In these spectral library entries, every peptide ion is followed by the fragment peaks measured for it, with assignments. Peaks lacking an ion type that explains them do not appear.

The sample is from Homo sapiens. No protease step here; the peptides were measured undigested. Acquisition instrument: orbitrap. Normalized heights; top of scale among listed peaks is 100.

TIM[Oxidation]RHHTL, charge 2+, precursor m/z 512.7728
74.061 15 a1
86.097 19 Imm-L/I
110.072 72 Imm-H
132.102 4 y1
187.145 100 a2
215.140 19 b2
233.151 25 y2
352.199 23 y3-18
370.210 14 y3
454.278 9 b4-64
507.264 2 y4
518.278 11 b4
591.339 23 b5-64
627.343 4 a5
655.336 38 b5
663.367 7 y5
728.396 40 b6-64
746.405 32 y6-64
764.398 24 a6
792.398 23 b6
793.388 4 y6-17
810.402 11 y6
829.439 14 b7-64
875.433 8 b7-18
893.439 12 b7
1024.541 64 prec
ID confidence: firm, 99%

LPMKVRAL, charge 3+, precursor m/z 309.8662
70.066 69 Imm-P
84.082 5 Imm-K-17
86.097 100 Imm-L/I
104.054 4 Imm-M
132.102 1 y1
183.150 1 a2
201.106 27 internal PM-28
229.101 7 internal PM
260.142 2 internal MK
359.239 7 y3
384.272 1 internal KVR
458.309 20 y4
515.313 1 internal MKVR
569.380 2 y5-17
586.405 57 y5
700.416 2 y6-17
717.445 50 y6
814.498 18 y7
927.584 12 prec
ID confidence: firm, 99%

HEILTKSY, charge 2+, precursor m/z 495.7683
74.061 6 Imm-T
84.045 16 Imm-E-18
84.082 40 Imm-K-17
86.097 51 Imm-L/I
102.056 15 Imm-E
110.072 100 Imm-H
136.076 54 Imm-Y
182.082 42 y1
212.139 4 internal TK-18
215.139 4 internal LT
230.150 23 internal TK
239.114 18 a2
243.135 3 internal EI
249.099 11 b2-18
251.104 9 y2-18
267.109 51 b2
269.113 38 y2
362.183 14 b3-18
380.192 25 b3
397.210 14 y3
405.229 2 b7(2+)
493.278 20 b4
498.252 3 y4
576.316 19 b5-18
594.325 11 b5
611.345 11 y5
722.413 10 b6
724.419 11 y6
791.440 7 b7-18
853.468 2 y7
ID confidence: firm, 99%

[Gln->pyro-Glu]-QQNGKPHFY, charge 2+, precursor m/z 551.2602
84.045 24 a1
84.082 66 Imm-K-17
87.056 12 Imm-N
101.072 8 Imm-Q
110.072 37 Imm-H
120.081 100 Imm-F
136.076 52 Imm-Y
182.081 37 y1
212.104 12 a2
240.098 25 b2
329.150 28 y2
354.141 10 b3
382.189 6 internal PHF
411.162 9 b4
466.209 8 y3
563.261 47 y4
745.377 4 a7
748.382 12 y6
756.341 9 b7-17
773.371 71 b7
1101.511 18 prec
ID confidence: firm, 99%